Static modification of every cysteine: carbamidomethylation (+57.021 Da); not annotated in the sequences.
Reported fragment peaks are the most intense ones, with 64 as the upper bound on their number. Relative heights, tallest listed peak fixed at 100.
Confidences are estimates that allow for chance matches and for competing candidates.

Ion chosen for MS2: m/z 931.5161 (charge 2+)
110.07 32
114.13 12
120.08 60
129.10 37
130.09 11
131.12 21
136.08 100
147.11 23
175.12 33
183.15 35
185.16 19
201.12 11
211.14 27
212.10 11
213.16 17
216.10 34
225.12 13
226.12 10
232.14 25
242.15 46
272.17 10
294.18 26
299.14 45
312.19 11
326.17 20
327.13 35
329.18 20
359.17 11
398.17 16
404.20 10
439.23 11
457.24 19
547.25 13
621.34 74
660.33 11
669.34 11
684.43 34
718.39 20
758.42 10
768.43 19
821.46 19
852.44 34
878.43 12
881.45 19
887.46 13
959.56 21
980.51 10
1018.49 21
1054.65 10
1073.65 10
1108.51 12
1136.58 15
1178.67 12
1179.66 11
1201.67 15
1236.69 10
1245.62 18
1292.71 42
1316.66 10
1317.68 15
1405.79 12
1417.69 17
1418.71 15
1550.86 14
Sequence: IQSQIGGPFLSLPMVFK
Confidence: 99%
Modifications: none | Molecular formula: C88H140N20O22S | Calculated mass: 1861.0172 Da | Share of listed intensity explained: 34% | Backbone bonds with an ion: 9 of 16 | Neutral mass: 1861.018 Da
Matched peaks: y5 = 621.34, imm. F = 120.08, b2 = 242.15, y12 = 1292.71, y1-18 = 129.10, y2 = 294.18, y1 = 147.11, b3 = 329.18, b4 = 457.24, y7 = 821.46, b15-18 = 1550.86, b2-17 = 225.12, y13 = 1405.79, y10 = 1178.67, y1-17 = 130.09, internal GGP = 212.10, internal GGPF = 359.17, b4-18 = 439.23, y14-18(2+) = 758.42

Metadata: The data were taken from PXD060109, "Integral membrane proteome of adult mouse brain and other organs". The specimen is from Mus musculus. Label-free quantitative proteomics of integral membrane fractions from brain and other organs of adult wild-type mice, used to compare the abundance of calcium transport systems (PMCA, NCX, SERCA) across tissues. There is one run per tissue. Experimental condition: genotype: wild type; material: kidney; extract: integral membrane fraction (carbonate-extracted); time: adult. Protein digestion was performed with trypsin.